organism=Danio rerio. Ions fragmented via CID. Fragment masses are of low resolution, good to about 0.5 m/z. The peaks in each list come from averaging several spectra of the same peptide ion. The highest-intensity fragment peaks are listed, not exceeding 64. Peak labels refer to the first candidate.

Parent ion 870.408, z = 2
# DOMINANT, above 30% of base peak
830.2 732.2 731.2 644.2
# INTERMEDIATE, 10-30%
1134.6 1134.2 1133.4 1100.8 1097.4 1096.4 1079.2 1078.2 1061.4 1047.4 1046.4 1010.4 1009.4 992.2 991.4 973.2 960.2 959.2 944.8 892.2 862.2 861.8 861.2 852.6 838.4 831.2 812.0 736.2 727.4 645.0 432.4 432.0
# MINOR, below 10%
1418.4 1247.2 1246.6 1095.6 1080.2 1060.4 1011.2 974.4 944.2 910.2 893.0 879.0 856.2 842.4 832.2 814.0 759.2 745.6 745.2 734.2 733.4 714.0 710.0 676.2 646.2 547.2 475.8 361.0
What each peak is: 432.0 (y4) | 547.2 (y5 +D) | 644.2 (y6 +P) | 731.2 (y7 +S) | 830.2 (y8 +V) | 1046.4 (y10 +SE) | 1133.4 (y11 +S) | 1246.6 (y12 +L) | 710.0 (y14^2 +GD) | 745.2 (y15^2 +A) | 910.2 (b9) | 1009.4 (b10 +V) | 1096.4 (b11 +S) | 676.2 (b7-H2O) | 892.2 (b9-H2O) | 991.4 (b10-H2O) | 861.2 (parent-H2O^2) | 732.2 (y7 13C) | 831.2 (y8 13C) | 1010.4 (b10 13C) | 1097.4 (b11 13C)
First choice: SYAGDLSSEVSPDASVR
Est. probability: 99%
PTMs: none | Monoisotopic mass: 1738.8010 Da | Matched intensity: 52%